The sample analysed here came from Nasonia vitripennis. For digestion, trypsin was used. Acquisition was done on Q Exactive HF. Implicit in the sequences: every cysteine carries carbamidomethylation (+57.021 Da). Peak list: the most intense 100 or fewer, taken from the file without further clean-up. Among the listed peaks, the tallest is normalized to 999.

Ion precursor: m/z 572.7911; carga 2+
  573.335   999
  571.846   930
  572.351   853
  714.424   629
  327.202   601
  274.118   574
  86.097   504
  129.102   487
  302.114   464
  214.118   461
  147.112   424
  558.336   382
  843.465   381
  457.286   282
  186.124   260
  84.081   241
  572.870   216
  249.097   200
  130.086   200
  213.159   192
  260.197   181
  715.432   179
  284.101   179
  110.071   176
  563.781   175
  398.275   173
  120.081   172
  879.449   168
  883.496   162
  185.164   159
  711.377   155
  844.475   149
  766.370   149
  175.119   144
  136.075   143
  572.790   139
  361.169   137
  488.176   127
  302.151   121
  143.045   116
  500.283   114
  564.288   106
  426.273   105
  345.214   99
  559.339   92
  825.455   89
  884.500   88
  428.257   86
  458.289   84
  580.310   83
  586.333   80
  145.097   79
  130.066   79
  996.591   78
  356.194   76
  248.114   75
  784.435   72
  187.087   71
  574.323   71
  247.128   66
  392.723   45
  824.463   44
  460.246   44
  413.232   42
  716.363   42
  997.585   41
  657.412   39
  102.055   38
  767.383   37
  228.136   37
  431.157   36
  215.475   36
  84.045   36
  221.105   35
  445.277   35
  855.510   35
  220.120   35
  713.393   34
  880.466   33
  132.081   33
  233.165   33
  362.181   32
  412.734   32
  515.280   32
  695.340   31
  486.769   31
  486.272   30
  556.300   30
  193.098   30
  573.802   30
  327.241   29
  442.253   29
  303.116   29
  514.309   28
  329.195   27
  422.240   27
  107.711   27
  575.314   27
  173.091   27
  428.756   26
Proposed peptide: DWEGVTPGRK, probability 0.99
Calculated mass: 1143.5673 Da
Intensity explained: 37%
Source protein: Medium-chain specific acyl-CoA dehydrogenase, mitochondrial (100114108, A0A7M7QWU1)
Organism: Nasonia vitripennis
Residues whose order the peaks leave open: P7-R9
Peak assignments:
mz,ion
714.424,y7
274.118,a2
129.102,y1-H2O
302.114,b2
147.112,y1
558.336,y5
843.465,y8
457.286,y4
84.081,Imm-K-NH3
130.086,y1-NH3
715.432,y7 13C
284.101,b2-H2O
563.781,prec-H2O^2
844.475,y8 13C
572.790,prec^2
488.176,b4
564.288,prec-H2O^2 13C
559.339,y5 13C
825.455,y8-H2O
458.289,y4 13C
413.232,y8-H2O^2
657.412,y6
102.055,Imm-E
431.157,b3
84.045,Imm-E-H2O
515.280,y9^2
303.116,b2 13C
422.240,y8^2